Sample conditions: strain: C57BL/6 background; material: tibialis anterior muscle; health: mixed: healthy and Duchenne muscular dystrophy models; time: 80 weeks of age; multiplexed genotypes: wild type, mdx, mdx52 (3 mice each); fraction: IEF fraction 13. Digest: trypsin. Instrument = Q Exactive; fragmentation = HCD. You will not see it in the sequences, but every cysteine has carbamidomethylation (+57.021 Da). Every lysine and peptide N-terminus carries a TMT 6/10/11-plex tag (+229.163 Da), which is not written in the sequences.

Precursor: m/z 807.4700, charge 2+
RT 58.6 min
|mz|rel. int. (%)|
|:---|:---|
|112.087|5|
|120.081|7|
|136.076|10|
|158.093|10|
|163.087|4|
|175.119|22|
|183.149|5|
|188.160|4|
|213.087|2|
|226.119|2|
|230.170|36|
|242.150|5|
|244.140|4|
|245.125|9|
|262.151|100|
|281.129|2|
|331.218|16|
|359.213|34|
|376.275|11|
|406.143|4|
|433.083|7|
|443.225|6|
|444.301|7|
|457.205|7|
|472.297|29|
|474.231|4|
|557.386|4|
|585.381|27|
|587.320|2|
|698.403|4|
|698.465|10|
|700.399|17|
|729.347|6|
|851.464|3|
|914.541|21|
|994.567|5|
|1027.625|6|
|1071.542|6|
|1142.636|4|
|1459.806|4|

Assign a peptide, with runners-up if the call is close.
ELLITDLLPDSR (0.99)

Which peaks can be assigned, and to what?
| m/z | ion |
|---|---|
| 112.087 | Imm-R-NH3 |
| 158.093 | y1-NH3 |
| 175.119 | y1 |
| 213.087 | int. PD |
| 230.170 | tag ion |
| 244.140 | y2-H2O |
| 245.125 | y2-NH3 |
| 262.151 | y2 |
| 331.218 | a1 |
| 359.213 | b1 |
| 444.301 | a2 |
| 457.205 | y4-NH3 |
| 472.297 | b2 |
| 474.231 | y4 |
| 557.386 | a3 |
| 585.381 | b3 |
| 587.320 | y5 |
| 698.465 | b4 |
| 700.399 | y6 |
| 914.541 | b6 |
| 1027.625 | b7 |
| 1142.636 | y10 |